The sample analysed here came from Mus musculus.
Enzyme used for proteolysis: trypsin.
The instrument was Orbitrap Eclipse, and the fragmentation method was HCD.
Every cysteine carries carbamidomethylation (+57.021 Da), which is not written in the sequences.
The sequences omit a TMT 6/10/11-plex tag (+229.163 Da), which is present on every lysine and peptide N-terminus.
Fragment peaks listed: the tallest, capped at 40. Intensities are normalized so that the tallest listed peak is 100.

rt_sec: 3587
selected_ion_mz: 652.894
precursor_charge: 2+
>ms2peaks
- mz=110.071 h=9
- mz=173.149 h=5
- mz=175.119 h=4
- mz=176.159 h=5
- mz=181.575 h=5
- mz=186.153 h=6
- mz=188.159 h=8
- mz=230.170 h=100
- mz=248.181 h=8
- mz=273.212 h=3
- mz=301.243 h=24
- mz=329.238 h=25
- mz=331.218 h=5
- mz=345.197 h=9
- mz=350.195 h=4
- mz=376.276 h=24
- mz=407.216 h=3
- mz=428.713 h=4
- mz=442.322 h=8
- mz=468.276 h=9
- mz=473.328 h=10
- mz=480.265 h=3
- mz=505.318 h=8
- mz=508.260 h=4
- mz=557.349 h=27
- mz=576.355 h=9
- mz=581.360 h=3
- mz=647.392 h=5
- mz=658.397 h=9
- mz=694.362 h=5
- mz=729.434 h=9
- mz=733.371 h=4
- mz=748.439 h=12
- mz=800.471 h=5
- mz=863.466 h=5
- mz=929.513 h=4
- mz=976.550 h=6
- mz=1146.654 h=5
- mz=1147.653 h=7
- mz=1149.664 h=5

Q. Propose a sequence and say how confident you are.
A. VLDTAAEK
Estimated confidence: 0.99

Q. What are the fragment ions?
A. 230.170 -> cleaved tag, 301.243 -> a1, 329.238 -> b1, 376.276 -> y1, 442.322 -> b2, 480.265 -> y7-NH3 2+, 505.318 -> y2, 557.349 -> b3, 576.355 -> y3, 647.392 -> y4, 658.397 -> b4, 729.434 -> b5, 748.439 -> y5, 800.471 -> b6, 863.466 -> y6, 929.513 -> b7, 976.550 -> y7

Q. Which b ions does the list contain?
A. b1, b2, b3, b4, b5, b6 and b7.